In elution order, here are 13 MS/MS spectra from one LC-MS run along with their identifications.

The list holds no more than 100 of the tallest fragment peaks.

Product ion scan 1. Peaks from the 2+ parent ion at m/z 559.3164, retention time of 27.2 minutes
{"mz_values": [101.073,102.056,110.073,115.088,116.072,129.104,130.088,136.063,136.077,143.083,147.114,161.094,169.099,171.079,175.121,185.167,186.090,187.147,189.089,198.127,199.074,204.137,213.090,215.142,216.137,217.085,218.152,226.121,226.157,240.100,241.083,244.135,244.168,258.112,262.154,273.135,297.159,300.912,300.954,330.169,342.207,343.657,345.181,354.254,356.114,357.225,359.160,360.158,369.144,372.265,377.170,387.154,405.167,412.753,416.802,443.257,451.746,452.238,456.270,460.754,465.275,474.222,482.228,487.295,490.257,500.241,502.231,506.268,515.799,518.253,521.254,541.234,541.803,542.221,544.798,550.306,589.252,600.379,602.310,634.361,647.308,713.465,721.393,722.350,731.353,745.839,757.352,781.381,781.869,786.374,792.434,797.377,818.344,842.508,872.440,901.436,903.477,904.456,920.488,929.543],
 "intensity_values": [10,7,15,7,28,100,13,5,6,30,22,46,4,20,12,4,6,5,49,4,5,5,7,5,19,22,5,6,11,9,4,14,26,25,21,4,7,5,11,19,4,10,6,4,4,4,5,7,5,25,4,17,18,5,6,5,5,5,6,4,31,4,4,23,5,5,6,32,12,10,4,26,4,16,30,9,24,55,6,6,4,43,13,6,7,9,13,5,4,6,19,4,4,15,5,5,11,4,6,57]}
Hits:
1) STSEIIDKPK - 0.99
PTMs: none | Elemental formula: C48H84N12O18
Peak annotations:
imm(E) 102.056
y1-H2O 129.104
y1-NH3 130.088
y1 147.114
a2 161.094
b2-H2O 171.079
b2 189.089
internal SE-H2O 199.074
internal SE 217.085
y2-H2O 226.157
y2 244.168
b3-H2O 258.112
internal SEI 330.169
internal IID 342.207
y3-H2O 354.254
y3 372.265
a4 377.170
b4-H2O 387.154
b4 405.167
y7-H2O²⁺ 412.753
internal SEII 443.257
y8-H2O²⁺ 456.270
y8²⁺ 465.275
y4 487.295
a5 490.257
b5-H2O 500.241
y9²⁺ 515.799
b5 518.253
precursor-H2O²⁺ 550.306
y5 600.379
y6 713.465
y7 842.508
y8 929.543

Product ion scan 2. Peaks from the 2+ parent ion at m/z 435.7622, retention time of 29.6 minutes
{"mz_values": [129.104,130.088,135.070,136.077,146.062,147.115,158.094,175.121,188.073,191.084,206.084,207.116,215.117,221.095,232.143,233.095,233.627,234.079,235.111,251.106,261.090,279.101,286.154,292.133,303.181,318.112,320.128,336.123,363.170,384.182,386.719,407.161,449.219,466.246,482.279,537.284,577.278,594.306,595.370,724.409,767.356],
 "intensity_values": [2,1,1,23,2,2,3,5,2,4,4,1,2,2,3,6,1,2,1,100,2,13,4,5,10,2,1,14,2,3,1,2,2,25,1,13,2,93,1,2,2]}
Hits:
1) RPDLLEK - 0.85
PTMs: none | Elemental formula: C38H67N11O12
Peak annotations:
y1-H2O 129.104
y1-NH3 130.088
y1 147.115
b4 482.279
b6 724.409

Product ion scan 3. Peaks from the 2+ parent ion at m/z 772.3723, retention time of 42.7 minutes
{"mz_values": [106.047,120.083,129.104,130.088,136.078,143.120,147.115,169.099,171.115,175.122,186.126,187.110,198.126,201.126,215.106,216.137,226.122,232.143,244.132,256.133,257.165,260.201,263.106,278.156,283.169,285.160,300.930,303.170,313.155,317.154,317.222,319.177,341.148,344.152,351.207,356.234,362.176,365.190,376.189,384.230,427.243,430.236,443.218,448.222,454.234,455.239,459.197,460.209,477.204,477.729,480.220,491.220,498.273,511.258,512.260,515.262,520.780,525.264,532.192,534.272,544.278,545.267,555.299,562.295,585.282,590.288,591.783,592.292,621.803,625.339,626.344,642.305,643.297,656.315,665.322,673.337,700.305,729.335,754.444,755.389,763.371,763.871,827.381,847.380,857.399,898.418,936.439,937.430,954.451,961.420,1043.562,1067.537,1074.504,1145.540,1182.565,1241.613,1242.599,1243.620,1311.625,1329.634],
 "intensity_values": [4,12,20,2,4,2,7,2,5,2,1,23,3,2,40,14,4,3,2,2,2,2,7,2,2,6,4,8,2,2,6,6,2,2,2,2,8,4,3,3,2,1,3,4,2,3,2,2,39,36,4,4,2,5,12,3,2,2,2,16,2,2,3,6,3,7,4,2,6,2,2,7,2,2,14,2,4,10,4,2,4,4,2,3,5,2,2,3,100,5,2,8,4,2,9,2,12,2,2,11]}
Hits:
1) DVFDLPQSGHESGR - 0.99
PTMs: none | Elemental formula: C65H98N20O24
Peak annotations:
imm(F) 120.083
y1 175.122
a2 187.110
internal PQ-CO 198.126
b2 215.106
internal PQ 226.122
y2 232.143
internal FD 263.106
internal PQS 313.155
y3 319.177
b3 362.176
internal FDL 376.189
y4 448.222
internal DLPQ 454.234
b4-H2O 459.197
b4 477.204
y9²⁺ 477.729
y10-H2O²⁺ 525.264
y10²⁺ 534.272
a5 562.295
y5 585.282
b5 590.288
y11²⁺ 591.783
y6 642.305
y12-H2O²⁺ 656.315
y12²⁺ 665.322
y7 729.335
precursor-H2O²⁺ 763.371
precursor-H2O²⁺ M+1 763.871
y8 857.399
y9-H2O 936.439
y9-NH3 937.430
y9 954.451
y10 1067.537
y11 1182.565
y12-H2O 1311.625
y12 1329.634

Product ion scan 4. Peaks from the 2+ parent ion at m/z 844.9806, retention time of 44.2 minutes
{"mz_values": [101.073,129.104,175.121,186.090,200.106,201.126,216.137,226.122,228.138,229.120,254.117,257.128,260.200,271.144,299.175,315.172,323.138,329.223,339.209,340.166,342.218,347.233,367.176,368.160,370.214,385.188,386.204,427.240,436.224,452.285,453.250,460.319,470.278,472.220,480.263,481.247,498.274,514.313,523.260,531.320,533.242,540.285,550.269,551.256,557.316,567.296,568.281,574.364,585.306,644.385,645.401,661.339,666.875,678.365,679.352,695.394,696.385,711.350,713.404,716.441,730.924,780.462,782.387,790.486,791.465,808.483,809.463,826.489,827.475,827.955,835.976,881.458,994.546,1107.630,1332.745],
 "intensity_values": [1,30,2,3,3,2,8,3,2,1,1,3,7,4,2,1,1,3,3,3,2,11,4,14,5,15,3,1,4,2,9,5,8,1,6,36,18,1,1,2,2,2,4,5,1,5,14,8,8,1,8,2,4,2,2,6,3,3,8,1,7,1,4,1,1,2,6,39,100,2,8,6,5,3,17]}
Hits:
1) EVKPQLIVAGASAYSR - 0.90
PTMs: none | Elemental formula: C75H125N21O23
Peak annotations:
imm(Q) 101.073
y1 175.121
a2 201.126
b2 229.120
a3 329.223
b3-H2O 339.209
y13²⁺ 666.875
y7 711.350
y14²⁺ 730.924
y15²⁺ 780.462
y8 782.387
b7-H2O 790.486
precursor-H2O²⁺ 835.976
y9 881.458
y10 994.546
y11 1107.630
y13 1332.745

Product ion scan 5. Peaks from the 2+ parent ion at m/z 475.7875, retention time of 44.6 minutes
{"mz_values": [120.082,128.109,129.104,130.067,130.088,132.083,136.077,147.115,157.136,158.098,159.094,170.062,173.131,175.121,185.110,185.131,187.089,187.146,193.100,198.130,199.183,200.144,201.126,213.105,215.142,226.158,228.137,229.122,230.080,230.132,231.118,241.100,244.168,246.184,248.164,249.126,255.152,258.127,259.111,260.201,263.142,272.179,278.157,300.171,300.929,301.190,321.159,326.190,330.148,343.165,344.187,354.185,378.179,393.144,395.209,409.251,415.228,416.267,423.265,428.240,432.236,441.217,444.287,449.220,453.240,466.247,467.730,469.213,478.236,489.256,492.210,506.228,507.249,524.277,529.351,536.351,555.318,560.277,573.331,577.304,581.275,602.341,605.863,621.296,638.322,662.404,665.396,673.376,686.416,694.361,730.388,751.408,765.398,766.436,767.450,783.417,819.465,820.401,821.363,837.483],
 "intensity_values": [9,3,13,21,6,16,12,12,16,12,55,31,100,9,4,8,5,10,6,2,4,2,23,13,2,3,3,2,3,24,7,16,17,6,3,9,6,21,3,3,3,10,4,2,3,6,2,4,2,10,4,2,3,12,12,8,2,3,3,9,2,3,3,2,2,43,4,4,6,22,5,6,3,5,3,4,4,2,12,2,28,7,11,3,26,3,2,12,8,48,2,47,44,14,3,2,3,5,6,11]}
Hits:
1) IATELYLK - 0.90
PTMs: none | Elemental formula: C45H75N9O13
Peak annotations:
y1-H2O 129.104
y1-NH3 130.088
imm(Y) 136.077
y1 147.115
a2 157.136
b2 185.131
y2 260.201
b4 415.228
y3 423.265
y4 536.351
y5 665.396
y7-H2O 819.465
y7 837.483
Further peaks fit a co-eluting peptide: WALDAGYR, charge 2, m/z 476.24; its peaks: y1 175.121, b2 258.127, y3 395.209, y4 466.247, y5 581.275, y6 694.361, y7 765.398

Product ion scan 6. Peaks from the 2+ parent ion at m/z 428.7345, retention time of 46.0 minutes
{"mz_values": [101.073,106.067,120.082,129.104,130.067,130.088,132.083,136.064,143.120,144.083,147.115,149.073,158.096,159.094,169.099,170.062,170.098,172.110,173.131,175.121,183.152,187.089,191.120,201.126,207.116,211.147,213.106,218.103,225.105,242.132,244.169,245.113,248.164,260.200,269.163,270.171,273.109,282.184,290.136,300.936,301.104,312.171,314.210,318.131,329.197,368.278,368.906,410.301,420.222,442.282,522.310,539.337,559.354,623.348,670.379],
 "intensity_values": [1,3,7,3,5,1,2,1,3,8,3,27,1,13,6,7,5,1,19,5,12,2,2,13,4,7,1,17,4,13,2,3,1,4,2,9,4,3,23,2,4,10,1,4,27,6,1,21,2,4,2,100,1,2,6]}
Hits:
1) WMPLPGR - 0.99
PTMs: none | Elemental formula: C40H61N11O8S
Peak annotations:
y1-NH3 158.096
imm(W) 159.094
y1 175.121
internal PL-CO 183.152
internal PL 211.147
y5²⁺ 270.171
a2 290.136
y3-NH3 312.171
b2 318.131
y3 329.197
precursor-NH3²⁺ 420.222
y4 442.282
y5-NH3 522.310
y5 539.337
y6 670.379

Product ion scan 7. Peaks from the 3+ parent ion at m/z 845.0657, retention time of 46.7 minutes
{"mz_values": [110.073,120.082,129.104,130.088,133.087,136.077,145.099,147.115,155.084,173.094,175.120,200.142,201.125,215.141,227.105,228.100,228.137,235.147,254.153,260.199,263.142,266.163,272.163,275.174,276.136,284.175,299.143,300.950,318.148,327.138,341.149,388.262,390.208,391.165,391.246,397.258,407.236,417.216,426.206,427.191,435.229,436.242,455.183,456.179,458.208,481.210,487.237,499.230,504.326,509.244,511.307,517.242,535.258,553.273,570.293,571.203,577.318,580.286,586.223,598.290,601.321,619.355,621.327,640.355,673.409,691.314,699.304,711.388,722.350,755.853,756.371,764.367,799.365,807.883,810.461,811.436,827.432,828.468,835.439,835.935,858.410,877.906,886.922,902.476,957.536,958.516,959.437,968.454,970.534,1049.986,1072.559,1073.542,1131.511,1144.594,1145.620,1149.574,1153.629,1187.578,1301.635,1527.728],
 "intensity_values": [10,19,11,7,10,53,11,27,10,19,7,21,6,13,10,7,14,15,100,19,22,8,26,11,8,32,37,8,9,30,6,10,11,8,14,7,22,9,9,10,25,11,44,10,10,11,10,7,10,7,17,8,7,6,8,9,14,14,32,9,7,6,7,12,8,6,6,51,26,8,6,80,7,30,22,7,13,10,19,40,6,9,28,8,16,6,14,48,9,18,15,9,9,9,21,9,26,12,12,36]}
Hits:
1) ATVYYYGTSPENDDFVAENIHK - 0.99
PTMs: none | Elemental formula: C114H161N27O39
Peak annotations:
imm(H) 110.073
imm(F) 120.082
y1-H2O 129.104
y1-NH3 130.088
imm(Y) 136.077
a2 145.099
y1 147.115
b2-H2O 155.084
b2 173.094
internal NI-CO 200.142
internal TV 201.125
internal PE 227.105
internal NI 228.137
internal VY-CO 235.147
b3-H2O 254.153
internal VY 263.142
y2-H2O 266.163
b3 272.163
y2 284.175
internal YY-CO 299.143
internal YY 327.138
internal PEN 341.149
y3 397.258
a4 407.236
b4-H2O 417.216
internal VYY 426.206
b4 435.229
internal PEND 456.179
y4 511.307
internal PENDD 571.203
b5-H2O 580.286
b5 598.290
y5 640.355
y6 711.388
y13-NH3²⁺ 755.853
y13²⁺ 764.367
y14-NH3²⁺ 799.365
y14²⁺ 807.883
y7 810.461
y15²⁺ 858.410
y16-H2O²⁺ 877.906
y16²⁺ 886.922
y8 957.536
y17-H2O²⁺ 959.437
y17²⁺ 968.454
y18²⁺ 1049.986
y9 1072.559
y19²⁺ 1131.511
y10 1187.578
y11 1301.635
y13 1527.728

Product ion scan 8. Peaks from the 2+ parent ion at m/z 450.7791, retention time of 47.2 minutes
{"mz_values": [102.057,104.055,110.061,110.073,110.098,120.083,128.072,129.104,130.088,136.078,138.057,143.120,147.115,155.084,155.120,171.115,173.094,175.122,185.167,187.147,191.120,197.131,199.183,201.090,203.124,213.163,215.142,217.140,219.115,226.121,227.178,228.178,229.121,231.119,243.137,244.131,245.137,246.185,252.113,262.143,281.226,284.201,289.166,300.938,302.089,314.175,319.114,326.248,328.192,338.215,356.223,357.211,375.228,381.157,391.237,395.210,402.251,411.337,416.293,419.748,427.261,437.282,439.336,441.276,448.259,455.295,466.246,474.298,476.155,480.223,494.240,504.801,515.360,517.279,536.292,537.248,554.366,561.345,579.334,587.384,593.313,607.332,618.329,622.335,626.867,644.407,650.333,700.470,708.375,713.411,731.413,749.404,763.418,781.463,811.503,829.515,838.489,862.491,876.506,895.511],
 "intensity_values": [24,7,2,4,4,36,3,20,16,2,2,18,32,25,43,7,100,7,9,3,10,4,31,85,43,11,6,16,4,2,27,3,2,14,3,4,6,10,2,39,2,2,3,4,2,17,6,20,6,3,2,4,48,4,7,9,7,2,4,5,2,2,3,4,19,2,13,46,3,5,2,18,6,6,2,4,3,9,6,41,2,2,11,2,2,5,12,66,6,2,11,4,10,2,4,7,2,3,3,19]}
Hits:
1) AELLVLDK - 0.98
PTMs: none | Elemental formula: C41H73N9O13
Peak annotations:
imm(E) 102.057
y1-H2O 129.104
y1-NH3 130.088
y1 147.115
a2 173.094
internal LV-CO 185.167
internal LL-CO 199.183
b2 201.090
internal LV 213.163
internal EL-CO 215.142
internal LL 227.178
internal LD 229.121
internal EL 243.137
y2-H2O 244.131
y2 262.143
b3 314.175
internal LLV 326.248
internal VLD 328.192
internal ELL 356.223
y3 375.228
b4 427.261
internal LLVL 439.336
internal LVLD 441.276
internal ELLV 455.295
y4 474.298
y5 587.384
y6 700.470
y7-H2O 811.503
y7 829.515

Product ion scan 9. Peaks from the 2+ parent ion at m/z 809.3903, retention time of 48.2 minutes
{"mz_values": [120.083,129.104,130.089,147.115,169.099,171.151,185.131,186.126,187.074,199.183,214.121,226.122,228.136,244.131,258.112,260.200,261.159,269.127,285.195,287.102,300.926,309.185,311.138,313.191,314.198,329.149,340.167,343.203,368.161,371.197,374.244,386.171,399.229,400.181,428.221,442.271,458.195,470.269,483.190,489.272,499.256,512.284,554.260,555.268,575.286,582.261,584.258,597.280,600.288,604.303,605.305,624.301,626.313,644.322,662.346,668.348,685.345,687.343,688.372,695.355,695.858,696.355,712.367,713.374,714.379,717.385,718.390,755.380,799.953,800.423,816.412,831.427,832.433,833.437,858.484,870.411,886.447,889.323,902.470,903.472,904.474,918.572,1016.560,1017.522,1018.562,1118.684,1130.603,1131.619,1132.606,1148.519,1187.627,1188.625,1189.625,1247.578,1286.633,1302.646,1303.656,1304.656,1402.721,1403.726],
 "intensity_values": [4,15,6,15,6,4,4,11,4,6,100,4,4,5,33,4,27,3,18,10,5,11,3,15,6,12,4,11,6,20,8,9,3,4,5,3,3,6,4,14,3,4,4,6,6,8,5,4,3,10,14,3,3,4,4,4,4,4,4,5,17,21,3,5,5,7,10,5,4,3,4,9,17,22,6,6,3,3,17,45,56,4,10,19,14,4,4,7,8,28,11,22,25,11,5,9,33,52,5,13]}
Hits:
1) ADALVMFDENHDIK - 0.90
PTMs: none | Elemental formula: C70H108N18O24S
Peak annotations:
imm(F) 120.083
y1-H2O 129.104
y1-NH3 130.089
y1 147.115
b2 187.074
b3 258.112
y2 260.200
a4 343.203
b4 371.197
a5 442.271
b5 470.269
y4 512.284
y10²⁺ 624.301
y6 755.380
y7 870.411
y9 1148.519
y10 1247.578

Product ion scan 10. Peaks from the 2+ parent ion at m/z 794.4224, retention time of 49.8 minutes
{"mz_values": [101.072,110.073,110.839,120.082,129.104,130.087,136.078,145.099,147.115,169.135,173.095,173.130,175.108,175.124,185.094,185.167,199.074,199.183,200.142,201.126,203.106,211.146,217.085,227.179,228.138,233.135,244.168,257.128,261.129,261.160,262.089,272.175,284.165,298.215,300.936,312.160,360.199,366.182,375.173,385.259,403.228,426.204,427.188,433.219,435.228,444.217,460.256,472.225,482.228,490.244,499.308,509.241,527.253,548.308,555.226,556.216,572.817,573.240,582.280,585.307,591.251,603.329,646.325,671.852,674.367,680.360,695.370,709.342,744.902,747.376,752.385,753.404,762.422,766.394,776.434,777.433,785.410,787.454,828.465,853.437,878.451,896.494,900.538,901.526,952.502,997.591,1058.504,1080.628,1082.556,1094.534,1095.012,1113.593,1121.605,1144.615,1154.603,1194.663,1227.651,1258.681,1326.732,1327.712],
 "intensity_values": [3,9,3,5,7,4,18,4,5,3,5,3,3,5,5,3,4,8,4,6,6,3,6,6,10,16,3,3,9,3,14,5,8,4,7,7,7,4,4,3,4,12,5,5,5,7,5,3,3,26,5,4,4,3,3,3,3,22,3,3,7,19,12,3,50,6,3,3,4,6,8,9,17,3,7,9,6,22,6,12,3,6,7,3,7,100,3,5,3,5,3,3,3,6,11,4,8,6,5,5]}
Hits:
1) ESINM(+15.99)PLIALGGSNR - 0.99
PTMs: oxidation on M5 | Elemental formula: C66H114N20O23S
Peak annotations:
internal SI-CO 173.130
y1 175.124
b2-H2O 199.074
internal LI-CO 199.183
internal IN-CO 200.142
internal SI 201.126
internal PL 211.146
b2 217.085
internal LI 227.179
internal IN 228.138
internal NM(+15.99) 262.089
internal LIA 298.215
b3-H2O 312.160
internal INM(+15.99) 375.173
b4-H2O 426.204
b4-NH3 427.188
y4 433.219
b4 444.217
y5 490.244
b5-CH4SO 527.253
y11²⁺ 572.817
b5-H2O 573.240
b5 591.251
y6 603.329
y7 674.367
precursor-CH4SO²⁺ 762.422
precursor-H2O²⁺ 785.410
y8 787.454
y9 900.538
y10 997.591
y11-CH4SO 1080.628
y12 1258.681
Further peaks fit a co-eluting peptide: M(+15.99)IVNGDISQIDLPR, charge 2, m/z 793.92; its peaks: b2 261.129, y2 272.175, b3 360.199, y3 385.259, y7 828.465, y11 1227.651

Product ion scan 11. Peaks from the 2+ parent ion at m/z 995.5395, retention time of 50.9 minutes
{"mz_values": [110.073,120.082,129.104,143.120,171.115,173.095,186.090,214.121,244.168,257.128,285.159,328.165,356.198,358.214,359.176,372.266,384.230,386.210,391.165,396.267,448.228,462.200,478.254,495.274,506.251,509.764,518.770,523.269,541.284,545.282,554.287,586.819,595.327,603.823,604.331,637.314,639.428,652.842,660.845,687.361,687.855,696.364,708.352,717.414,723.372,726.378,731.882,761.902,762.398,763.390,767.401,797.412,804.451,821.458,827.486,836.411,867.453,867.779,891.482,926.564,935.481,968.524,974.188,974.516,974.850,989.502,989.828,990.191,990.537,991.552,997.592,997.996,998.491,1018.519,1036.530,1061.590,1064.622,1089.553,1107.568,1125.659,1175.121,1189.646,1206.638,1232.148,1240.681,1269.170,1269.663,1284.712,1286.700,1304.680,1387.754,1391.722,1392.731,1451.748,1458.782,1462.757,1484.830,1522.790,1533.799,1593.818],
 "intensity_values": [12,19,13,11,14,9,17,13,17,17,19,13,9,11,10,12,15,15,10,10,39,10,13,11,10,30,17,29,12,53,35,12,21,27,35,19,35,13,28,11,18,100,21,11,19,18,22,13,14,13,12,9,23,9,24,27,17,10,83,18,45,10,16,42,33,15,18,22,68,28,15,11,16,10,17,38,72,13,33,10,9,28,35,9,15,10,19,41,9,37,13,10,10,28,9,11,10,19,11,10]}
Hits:
1) AVMGFSIGYPAQEPGIKPK - 0.90
PTMs: none | Elemental formula: C92H144N22O25S
Peak annotations:
imm(F) 120.082
y1-H2O 129.104
a2 143.120
b2 171.115
y2 244.168
b4 359.176
y3 372.266
a5 478.254
b5 506.251
y6 639.428
b8 763.390
y10 1064.622
y12 1284.712
y14 1484.830
Further peaks fit a co-eluting peptide: ATGGVHNAQVTAVNAAAFDQAVSSLRPM(+15.99)GK, charge 3, m/z 995.52; its peaks: b2 173.095, b5 386.210, y4 448.228, b6 523.269, y5 604.331, b7 637.314, b8 708.352, y6 717.414, y7 804.451, b9 836.411, y8 891.482, b10 935.481, b11 1036.530, y10 1061.590, b12 1107.568, y11 1189.646, b13 1206.638, y12 1304.680, b15 1391.722, y13 1451.748, b16 1462.757, y14 1522.790, b17 1533.799, y15 1593.818

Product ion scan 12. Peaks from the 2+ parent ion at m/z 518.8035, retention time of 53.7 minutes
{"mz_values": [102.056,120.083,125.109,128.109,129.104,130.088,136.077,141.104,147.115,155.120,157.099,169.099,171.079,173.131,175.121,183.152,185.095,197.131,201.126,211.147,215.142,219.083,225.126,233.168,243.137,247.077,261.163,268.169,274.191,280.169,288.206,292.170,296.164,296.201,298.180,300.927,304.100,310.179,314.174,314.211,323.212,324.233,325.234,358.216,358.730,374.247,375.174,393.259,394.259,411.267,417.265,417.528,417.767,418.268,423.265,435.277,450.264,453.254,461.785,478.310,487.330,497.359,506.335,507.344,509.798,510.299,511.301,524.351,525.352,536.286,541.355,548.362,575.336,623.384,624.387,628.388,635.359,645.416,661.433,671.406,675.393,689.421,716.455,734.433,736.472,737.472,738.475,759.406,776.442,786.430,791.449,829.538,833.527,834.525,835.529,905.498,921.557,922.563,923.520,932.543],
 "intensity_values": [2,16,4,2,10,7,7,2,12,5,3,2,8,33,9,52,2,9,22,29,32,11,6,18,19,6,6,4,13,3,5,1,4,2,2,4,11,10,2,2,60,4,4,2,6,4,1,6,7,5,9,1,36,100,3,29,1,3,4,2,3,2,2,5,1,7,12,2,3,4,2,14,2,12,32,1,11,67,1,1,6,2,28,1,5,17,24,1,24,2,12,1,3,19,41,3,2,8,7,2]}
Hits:
1) IFTGMLGGLK - 0.90
PTMs: none | Elemental formula: C48H81N11O12S
Peak annotations:
imm(F) 120.083
y1-H2O 129.104
y1-NH3 130.088
y1 147.115
a2 233.168
b2 261.163
y4 374.247
y9-H2O²⁺ 453.254
y5 487.330
precursor-H2O²⁺ 509.798
y7 675.393
y8-NH3 759.406
y8 776.442
y9-H2O 905.498
y9 923.520
Further peaks fit a co-eluting peptide: LSPLLSIYK, charge 2, m/z 517.32; its peaks: b2 201.126, b3 298.180, y2 310.179, b4 411.267, y3 423.265, y4 510.299, b5 524.351, y5 623.384, y6 736.472, y7 833.527

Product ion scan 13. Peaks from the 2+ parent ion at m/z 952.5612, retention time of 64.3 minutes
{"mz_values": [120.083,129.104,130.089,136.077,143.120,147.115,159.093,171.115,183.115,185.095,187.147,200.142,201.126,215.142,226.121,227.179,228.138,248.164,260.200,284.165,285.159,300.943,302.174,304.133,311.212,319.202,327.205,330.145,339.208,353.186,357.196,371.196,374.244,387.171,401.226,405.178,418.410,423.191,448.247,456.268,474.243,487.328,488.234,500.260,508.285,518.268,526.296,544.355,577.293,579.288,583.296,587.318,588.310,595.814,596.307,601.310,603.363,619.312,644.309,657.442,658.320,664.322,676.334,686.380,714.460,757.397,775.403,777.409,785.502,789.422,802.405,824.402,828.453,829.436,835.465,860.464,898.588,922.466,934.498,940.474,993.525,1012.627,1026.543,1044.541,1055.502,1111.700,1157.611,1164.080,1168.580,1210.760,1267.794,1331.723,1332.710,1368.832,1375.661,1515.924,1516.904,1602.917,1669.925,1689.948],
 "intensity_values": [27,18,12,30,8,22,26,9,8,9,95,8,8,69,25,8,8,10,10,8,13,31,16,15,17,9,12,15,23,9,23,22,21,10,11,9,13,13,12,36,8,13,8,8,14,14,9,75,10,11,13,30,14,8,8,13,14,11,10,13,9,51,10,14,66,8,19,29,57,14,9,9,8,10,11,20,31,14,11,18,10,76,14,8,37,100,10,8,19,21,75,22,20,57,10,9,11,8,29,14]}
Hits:
1) TISSFTGVVNLAGIGLNLK - 0.99
PTMs: none | Elemental formula: C86H146N22O26
Peak annotations:
imm(F) 120.083
y1-H2O 129.104
y1-NH3 130.089
internal GI-CO 143.120
y1 147.115
internal GI 171.115
internal IS-H2O 183.115
a2 187.147
internal NL-CO 200.142
internal IS 201.126
b2 215.142
internal NL 228.138
y2 260.200
b3-H2O 284.165
internal GLN 285.159
b3 302.174
internal VNL 327.205
b4-H2O 371.196
y3 374.244
internal SSFT 423.191
y4 487.328
b5-H2O 518.268
y5 544.355
b6-H2O 619.312
y6 657.442
b7-H2O 676.334
y7 714.460
b8-H2O 775.403
y8 785.502
y9 898.588
y10 1012.627
y11 1111.700
y12 1210.760
y13 1267.794
y14 1368.832
y15 1515.924
y16 1602.917
y17 1689.948

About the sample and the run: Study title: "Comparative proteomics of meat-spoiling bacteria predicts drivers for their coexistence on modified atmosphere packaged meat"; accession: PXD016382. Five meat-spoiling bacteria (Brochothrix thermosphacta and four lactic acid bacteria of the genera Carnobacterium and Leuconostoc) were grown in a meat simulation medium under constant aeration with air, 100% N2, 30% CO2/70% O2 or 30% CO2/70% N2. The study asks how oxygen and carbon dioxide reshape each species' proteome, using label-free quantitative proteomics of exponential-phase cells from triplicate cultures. Sample conditions: material: bacterial cells; medium: meat simulation medium; time: exponential growth phase. For digestion, trypsin was used. Acquisition details: instrument Q Exactive HF-X, fragmentation HCD.